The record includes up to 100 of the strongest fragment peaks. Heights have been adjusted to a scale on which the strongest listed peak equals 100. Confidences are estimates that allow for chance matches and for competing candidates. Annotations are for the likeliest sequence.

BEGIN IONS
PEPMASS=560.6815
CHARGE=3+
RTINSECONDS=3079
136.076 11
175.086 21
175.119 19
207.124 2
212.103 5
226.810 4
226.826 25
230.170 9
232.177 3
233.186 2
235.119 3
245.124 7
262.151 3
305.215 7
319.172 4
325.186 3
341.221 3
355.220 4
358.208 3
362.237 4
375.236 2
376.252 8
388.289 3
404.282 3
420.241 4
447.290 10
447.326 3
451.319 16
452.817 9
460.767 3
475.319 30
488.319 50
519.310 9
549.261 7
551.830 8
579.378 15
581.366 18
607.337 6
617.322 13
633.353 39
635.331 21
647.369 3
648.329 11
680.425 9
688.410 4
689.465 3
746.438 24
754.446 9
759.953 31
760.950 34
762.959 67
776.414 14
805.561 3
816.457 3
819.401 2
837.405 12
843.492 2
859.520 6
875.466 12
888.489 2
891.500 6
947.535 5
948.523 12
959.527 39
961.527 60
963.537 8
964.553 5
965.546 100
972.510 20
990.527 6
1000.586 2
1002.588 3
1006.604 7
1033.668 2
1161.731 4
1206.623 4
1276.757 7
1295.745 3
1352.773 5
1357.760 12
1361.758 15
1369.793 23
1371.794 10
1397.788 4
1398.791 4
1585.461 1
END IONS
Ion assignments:
175.119,y1 +R
805.561,y4 +VVK(tmtpro)
452.817,y5++ +V
1033.668,y6 +E
1161.731,y8 +GA
581.366,y8++
1276.757,y9 +D
404.282,b1 +(tmtpro)-V
519.310,b2 +D
647.369,b4 +GA
776.414,b5 +E
689.465,y3-NH3
305.215,whole tag
Candidate: (tmtpro)-VDGAEVVVK(tmtpro)R
Confidence: 90%
Modified residues: a TMTpro tag on the N-terminus and a TMTpro tag on K9; Chemical formula: C62[13C]14H132N16[15N]4O21; Precursor mass error: -0.0 ppm; Intensity explained: 10%; Backbone bonds with an ion: 6 of 9; Order taken from the database: G3-A4, V7-K9
Likely also present: (tmtpro)-AAADLISR (2+), giving y2 262.151, y3 375.236, b2 447.290, y4 488.319, b4 633.353, b5 746.438, b6 859.520

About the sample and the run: Protein digestion was performed with trypsin. The instrument used was Orbitrap Fusion Lumos.